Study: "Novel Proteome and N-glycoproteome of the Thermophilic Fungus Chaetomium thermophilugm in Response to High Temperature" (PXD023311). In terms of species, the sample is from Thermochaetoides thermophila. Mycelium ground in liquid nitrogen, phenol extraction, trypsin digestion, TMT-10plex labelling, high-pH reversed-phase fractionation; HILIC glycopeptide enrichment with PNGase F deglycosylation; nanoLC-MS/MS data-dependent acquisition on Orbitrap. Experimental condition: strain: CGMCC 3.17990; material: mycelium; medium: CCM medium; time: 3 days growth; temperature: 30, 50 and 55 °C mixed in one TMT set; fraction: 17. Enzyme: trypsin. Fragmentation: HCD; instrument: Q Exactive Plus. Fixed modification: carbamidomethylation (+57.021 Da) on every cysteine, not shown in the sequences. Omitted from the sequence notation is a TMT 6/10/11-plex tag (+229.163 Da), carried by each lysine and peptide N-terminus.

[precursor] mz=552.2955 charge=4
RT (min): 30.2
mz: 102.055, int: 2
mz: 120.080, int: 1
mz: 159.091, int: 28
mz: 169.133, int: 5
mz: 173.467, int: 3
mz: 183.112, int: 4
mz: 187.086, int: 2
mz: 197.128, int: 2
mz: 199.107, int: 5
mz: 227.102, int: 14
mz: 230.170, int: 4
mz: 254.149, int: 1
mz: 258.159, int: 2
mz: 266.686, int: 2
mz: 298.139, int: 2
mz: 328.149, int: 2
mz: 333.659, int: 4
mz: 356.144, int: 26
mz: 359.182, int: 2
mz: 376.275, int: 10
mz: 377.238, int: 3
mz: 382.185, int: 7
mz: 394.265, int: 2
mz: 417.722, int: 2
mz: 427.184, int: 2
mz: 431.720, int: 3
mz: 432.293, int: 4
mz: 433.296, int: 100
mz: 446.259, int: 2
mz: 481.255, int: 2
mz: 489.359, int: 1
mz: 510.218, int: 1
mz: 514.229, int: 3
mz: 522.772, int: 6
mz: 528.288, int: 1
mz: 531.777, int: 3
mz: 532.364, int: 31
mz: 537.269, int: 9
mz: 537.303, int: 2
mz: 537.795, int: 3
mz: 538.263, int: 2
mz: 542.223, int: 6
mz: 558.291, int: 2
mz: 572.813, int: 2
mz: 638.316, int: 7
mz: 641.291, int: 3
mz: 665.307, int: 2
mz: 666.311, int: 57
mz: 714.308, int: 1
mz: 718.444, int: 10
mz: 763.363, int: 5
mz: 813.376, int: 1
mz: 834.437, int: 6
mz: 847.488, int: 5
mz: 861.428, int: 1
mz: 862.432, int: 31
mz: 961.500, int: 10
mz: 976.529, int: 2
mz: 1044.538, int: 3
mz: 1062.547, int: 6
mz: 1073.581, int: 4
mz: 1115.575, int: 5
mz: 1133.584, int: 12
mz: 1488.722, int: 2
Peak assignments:
376.275	y1 +K
433.296	y2 +G
532.364	y3 +V
266.686	y3^2+
718.444	y4 +W
847.488	y5 +E
976.529	y6 +E
1073.581	y7 +P
572.813	y8^2+ +A
377.238	b1 +F
537.269	b2 +C
666.311	b3 +E
763.363	b4 +P
862.432	b5 +V
961.500	b6 +V
1062.547	b7 +T
1133.584	b8 +A
1488.722	b11 +PEE
528.288	y7-H2O^2+
1044.538	b7-H2O
1115.575	b8-H2O
638.316	a3
834.437	a5
169.133	internal-PV-CO
197.128	internal-PV
199.107	internal-EP-CO
227.102	internal-EP
298.139	internal-APE
356.144	internal-PEE
427.184	internal-APEE
542.223	internal-PEEW
641.291	internal-PEEWV
102.055	imm E
120.080	imm F
159.091	imm W
230.170	whole tag
Sequence: FCEPVVTAPEEWVGK (very high)
Chemical formula: C96[13C]8H158N20[15N]2O28S
Monoisotopic mass: 2205.1546 Da
Intensity explained: 85%
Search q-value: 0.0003
Protein match: Copper acquisition factor BIM1-like domain-containing protein (CTHT_0039950, G0S8Q3)
Position in protein: 108-122
Precursor neutral mass: 2205.153 Da